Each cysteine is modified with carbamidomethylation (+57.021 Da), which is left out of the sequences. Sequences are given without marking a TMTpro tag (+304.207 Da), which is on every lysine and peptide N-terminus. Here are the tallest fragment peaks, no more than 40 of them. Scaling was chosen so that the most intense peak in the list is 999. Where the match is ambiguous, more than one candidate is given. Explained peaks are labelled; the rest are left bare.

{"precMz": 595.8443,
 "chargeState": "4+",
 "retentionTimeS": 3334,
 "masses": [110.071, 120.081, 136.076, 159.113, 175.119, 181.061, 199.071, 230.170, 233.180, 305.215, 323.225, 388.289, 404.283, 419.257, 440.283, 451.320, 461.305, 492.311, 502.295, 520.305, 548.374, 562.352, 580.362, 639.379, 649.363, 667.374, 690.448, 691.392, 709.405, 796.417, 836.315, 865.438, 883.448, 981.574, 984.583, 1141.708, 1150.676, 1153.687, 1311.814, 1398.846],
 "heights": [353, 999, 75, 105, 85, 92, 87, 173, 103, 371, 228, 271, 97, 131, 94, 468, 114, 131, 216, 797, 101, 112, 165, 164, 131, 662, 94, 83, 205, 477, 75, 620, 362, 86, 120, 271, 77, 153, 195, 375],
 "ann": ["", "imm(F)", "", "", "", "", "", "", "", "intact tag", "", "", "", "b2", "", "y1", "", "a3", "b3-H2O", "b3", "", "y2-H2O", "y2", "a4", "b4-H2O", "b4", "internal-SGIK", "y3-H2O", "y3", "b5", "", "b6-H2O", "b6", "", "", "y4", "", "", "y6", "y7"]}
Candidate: GGTFESVSGIKEEK
Assignment confidence: high
Also possible: none in contention
Modified residues: only the fixed ones | Elemental formula: C87[13C]21H177N19[15N]6O33 | Mass error: +0.6 ppm | Matched intensity: 74% | Bonds covered: 11 of 13 | Source protein: G-protein coupled receptor-associated sorting protein 1 (Gprasp1, Q920R4) | Species: Rattus norvegicus | Residues the ladder does not order: G1-G2, G9-I10

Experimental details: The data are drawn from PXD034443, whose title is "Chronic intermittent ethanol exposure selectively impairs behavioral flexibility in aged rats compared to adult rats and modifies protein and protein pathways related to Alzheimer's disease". The specimen is from Rattus norvegicus. Sample details: material: hippocampus; time: aged (70 weeks old at start); tmt mix: ethanol gavage and water gavage rats; fraction: 4. The protein sample was treated with trypsin for digestion. Instrument = Q Exactive HF.